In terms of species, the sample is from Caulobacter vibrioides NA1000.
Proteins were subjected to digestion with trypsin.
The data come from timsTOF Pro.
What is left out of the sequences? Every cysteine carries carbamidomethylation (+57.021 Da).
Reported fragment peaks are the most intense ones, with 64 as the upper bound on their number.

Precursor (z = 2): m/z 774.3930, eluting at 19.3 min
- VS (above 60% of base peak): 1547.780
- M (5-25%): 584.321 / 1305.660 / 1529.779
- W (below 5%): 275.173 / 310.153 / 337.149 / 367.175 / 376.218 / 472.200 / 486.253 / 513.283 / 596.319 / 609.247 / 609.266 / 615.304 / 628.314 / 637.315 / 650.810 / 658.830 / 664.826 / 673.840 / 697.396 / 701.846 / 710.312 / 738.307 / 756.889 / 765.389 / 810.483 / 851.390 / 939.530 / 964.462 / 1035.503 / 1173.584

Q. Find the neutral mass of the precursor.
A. The calculation (m/z − 1.00728) × 2 returns 1546.771 Da.

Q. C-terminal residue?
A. K (lysine).

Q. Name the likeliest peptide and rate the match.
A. LENDHEIIAHTAGK
ID confidence: very strong

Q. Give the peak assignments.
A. y3 +AGK 275.173, y4 +T 376.218, y5 +H 513.283, y6 +A 584.321, y7 +I 697.396, y8 +I 810.483, y9 +E 939.530, y11++ +DH 596.319, y12 +N 1305.660, b4 472.200, b5 +H 609.266, b6 +E 738.307, b7 +I 851.390, b8 +I 964.462, b9 +A 1035.503, b11++ +HT 637.315, y11-H2O 1173.584, b11-H2O++ 628.314, a6 710.312, p-H2O++ 765.389, p 1547.780, internal-AHT 310.153, internal-HTAG 367.175

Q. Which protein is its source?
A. Translation initiation factor IF-1 (infA, Q9A5V4), residues 26 to 39.

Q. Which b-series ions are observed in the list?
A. b4, b5, b6, b7, b8, b9 and b11.

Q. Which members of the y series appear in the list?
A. y3, y4, y5, y6, y7, y8, y9, y11 and y12.